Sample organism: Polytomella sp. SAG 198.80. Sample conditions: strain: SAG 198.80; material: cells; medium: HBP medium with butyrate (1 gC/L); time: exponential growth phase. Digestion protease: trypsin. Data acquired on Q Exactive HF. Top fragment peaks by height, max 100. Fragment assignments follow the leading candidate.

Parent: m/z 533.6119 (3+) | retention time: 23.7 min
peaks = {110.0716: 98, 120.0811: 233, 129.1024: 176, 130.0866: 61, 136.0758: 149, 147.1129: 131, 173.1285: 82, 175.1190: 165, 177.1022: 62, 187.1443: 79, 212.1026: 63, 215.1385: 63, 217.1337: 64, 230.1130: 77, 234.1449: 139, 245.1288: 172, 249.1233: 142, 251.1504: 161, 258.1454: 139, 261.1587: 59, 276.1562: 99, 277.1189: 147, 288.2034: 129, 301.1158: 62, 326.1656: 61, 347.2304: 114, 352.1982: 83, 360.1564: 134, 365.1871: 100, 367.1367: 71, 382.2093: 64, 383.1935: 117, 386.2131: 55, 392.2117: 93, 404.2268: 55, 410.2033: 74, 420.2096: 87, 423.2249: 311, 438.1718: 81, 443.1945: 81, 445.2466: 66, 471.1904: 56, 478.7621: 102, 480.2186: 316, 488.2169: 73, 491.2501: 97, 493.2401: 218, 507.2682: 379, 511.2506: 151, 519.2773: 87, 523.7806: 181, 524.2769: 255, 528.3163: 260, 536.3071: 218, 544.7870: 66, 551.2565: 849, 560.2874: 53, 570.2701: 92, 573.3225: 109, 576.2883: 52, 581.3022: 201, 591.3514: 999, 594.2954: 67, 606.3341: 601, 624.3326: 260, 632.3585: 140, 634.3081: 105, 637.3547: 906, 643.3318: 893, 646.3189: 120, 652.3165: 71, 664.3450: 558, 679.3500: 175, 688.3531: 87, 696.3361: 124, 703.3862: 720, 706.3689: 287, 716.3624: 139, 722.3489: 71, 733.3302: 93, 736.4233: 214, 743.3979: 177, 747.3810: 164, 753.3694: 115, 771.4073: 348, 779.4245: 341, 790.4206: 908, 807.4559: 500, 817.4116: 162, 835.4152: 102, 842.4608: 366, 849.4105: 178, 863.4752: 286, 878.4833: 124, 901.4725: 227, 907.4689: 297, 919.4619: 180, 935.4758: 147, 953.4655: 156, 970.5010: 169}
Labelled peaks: 110.0716 imm. H | 120.0811 imm. F | 129.1024 y1-18 | 130.0866 y1-17 | 147.1129 y1 | 234.1449 y2 | 251.1504 b2 | 301.1158 int(NDA) | 347.2304 y3 | 360.1564 int(DPF) | 365.1871 b3 | 367.1367 int(HND) | 383.1935 b7^2 | 438.1718 int(HNDA) | 445.2466 int(PFIS) | 480.2186 b4 | 488.2169 int(QDPF) | 551.2565 b5 | 591.3514 y5 | 646.3189 b6-18 | 664.3450 b6 | 688.3531 y6-18 | 706.3689 y6 | 747.3810 b7-18 | 817.4116 y7-17 | 935.4758 y8
Interpretation: LHNDALTQDPFISK (0.99)
Formula: C71H111N19O23; Monoisotopic mass: 1597.8100 Da; Intensity explained: 28%; Bond coverage: 11 of 13